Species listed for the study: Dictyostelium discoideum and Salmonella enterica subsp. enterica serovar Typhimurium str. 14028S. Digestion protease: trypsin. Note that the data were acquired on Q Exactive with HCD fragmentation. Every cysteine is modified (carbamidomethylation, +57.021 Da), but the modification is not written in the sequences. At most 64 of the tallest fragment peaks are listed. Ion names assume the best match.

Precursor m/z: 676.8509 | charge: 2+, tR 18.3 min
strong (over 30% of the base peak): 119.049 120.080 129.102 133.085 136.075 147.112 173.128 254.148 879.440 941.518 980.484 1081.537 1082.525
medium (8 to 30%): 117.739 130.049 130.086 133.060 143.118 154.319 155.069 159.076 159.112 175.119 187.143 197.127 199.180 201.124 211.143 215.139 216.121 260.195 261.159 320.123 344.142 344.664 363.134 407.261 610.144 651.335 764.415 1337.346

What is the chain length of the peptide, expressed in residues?
Its length is 12 residues.

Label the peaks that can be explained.
147.112 -> y1+ +K; 260.195 -> y2+ +I; 407.261 -> y3+ +F; 651.335 -> y5+ +DE; 764.415 -> y6+ +L; 879.440 -> y7+ +D; 980.484 -> y8+ +T; 1081.537 -> y9+ +T; 159.076 -> b2+ +AS; 129.102 -> y1-H2O+; 130.086 -> y1-NH3+; 254.148 -> b3-H2O+; 173.128 -> internal SI-CO; 187.143 -> internal IT-CO; 197.127 -> internal IT-H2O; 201.124 -> internal SI; 215.139 -> internal IT; 261.159 -> internal FI; 344.142 -> internal DLD; 120.080 -> imm. F

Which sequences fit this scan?
ASITTDLDEFIK [high]

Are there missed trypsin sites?
None.